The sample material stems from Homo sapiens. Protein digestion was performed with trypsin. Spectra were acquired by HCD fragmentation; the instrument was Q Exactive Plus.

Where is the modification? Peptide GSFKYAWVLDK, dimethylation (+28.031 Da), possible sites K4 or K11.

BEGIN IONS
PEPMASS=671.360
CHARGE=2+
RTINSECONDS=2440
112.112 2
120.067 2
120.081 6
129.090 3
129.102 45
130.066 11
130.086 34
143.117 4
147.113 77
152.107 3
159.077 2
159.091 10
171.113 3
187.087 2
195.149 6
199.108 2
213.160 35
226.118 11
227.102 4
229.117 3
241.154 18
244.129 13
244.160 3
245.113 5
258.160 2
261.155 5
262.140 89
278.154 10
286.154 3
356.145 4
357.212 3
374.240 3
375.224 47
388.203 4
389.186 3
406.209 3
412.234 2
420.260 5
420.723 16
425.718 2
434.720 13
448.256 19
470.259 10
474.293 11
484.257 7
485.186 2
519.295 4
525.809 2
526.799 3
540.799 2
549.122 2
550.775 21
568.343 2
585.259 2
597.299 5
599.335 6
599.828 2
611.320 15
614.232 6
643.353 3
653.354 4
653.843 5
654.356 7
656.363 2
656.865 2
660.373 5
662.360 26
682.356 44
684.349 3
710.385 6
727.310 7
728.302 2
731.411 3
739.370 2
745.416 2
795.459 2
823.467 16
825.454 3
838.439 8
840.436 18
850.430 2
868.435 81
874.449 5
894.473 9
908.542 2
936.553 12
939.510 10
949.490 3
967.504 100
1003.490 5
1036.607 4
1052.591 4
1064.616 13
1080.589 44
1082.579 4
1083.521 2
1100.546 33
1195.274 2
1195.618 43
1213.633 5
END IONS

K4, not K11, is consistent with y2 at 262.140, b7 at 868.435 and b8 at 967.504. Site = K4; peptide = GSFK[Dimethyl]YAWVLDK.

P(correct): 90%
Marked peaks: 120.081 -> imm. F, 129.102 -> y1-18, 130.086 -> y1-17, 147.113 -> y1, 159.091 -> imm. W, 213.160 -> internal VL, 229.117 -> internal LD, 244.129 -> y2-18, 245.113 -> y2-17, 258.160 -> internal WV-28, 262.140 -> y2, 286.154 -> internal WV, 357.212 -> y3-18, 375.224 -> y3, 420.260 -> a4, 425.718 -> b7-18^2+, 434.720 -> b7^2+, 448.256 -> b4, 474.293 -> y4, 484.257 -> b8^2+, 525.809 -> y8^2+, 540.799 -> b9^2+, 599.335 -> y9^2+, 611.320 -> b5, 660.373 -> y5, 662.360 -> prec-18^2+, 682.356 -> b6, 731.411 -> y6, 840.436 -> a7, 850.430 -> b7-18, 868.435 -> b7, 894.473 -> y7, 939.510 -> a8, 949.490 -> b8-18, 967.504 -> b8, 1052.591 -> a9, 1080.589 -> b9, 1195.618 -> b10